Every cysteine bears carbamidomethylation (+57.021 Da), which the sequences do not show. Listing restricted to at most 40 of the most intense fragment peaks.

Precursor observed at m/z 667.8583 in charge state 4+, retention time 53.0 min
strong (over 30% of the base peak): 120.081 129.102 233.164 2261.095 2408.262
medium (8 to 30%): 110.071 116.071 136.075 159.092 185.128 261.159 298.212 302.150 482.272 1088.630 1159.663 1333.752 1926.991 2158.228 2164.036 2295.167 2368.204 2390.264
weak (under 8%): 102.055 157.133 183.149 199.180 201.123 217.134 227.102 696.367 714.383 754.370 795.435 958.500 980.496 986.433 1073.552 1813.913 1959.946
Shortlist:
1. FIIFEEHTQSPIFVGKVVDPTHK (prob. 60%)
2. anything else (prob. 40%)
Neutral mass: 2667.404 Da
Explained peaks:
imm. E	102.06
imm. H	110.07
imm. F	120.08
y1-H2O	129.10
a2	233.16
b2	261.16
y4	482.27
y6	696.37
y7	795.44
y20	2295.17
b21-NH3	2368.20
y21-H2O	2390.26
y21	2408.26

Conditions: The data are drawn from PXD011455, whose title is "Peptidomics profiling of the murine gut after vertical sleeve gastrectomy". Species sampled: Mus musculus. The sample: extract: 80% acetonitrile supernatant, HLB solid phase extraction, reduced and alkylated peptides. A protease was not used on the sample before the peptides were measured. The mass spectrometer was Q Exactive.